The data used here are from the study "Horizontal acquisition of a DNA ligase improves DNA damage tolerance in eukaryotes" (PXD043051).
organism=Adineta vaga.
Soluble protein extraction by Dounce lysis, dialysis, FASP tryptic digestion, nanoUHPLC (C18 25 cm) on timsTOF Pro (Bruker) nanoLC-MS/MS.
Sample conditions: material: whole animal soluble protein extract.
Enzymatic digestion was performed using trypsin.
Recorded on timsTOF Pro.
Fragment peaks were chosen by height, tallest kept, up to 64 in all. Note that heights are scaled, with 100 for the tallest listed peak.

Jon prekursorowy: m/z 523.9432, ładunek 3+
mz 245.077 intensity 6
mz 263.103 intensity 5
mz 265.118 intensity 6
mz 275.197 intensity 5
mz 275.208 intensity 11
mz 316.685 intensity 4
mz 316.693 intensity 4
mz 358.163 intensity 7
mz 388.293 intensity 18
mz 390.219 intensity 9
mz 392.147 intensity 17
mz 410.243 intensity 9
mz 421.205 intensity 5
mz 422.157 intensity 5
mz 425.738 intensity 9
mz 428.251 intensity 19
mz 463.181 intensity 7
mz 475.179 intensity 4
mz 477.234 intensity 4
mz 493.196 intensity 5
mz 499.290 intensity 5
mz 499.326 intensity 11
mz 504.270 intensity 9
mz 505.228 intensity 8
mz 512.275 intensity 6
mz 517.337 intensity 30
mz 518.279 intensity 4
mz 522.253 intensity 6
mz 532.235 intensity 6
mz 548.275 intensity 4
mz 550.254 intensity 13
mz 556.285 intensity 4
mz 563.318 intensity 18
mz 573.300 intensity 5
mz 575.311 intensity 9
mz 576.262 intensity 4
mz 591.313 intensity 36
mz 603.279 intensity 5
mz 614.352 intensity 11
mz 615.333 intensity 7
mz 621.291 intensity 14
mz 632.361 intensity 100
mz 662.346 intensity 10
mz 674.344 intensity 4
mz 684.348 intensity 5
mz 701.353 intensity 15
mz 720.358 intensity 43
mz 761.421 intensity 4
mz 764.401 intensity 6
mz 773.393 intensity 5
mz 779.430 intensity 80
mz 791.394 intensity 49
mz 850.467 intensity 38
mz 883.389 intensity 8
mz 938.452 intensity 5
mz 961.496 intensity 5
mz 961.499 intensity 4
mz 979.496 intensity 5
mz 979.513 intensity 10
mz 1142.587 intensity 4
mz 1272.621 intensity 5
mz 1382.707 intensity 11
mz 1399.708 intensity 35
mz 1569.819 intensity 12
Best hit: GLKEYEAFDELKK - near certain
Modifications: none
Precursor mass error: -0.5 ppm
Share of listed intensity explained: 79%
Cleavages seen: 9 of 12
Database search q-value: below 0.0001
Peak identities: y2 +KK = 275.21 | y3 +L = 388.29 | y4 +E = 517.34 | y5 +D = 632.36 | y5++ = 316.69 | y6 +F = 779.43 | y6++ = 390.22 | y7 +A = 850.47 | y7++ = 425.74 | y8 +E = 979.51 | y9 +Y = 1142.59 | y11 +KE = 1399.71 | b4 = 428.25 | b5 +Y = 591.31 | b6 +E = 720.36 | b7 +A = 791.39 | b8 +F = 938.45 | y4-H2O = 499.33 | y5-H2O = 614.35 | y5-NH3 = 615.33 | y6-H2O = 761.42 | y8-H2O = 961.50 | b4-H2O = 410.24 | b5-H2O = 573.30 | b7-H2O = 773.39 | a5 = 563.32 | p = 1569.82 | int(DE) = 245.08 | int(FD) = 263.10 | int(DEL) = 358.16 | int(FDE) = 392.15 | int(EYE) = 422.16 | int(EAFD) = 463.18 | int(EYEA) = 493.20 | int(FDEL) = 505.23 | int(KEYE) = 550.25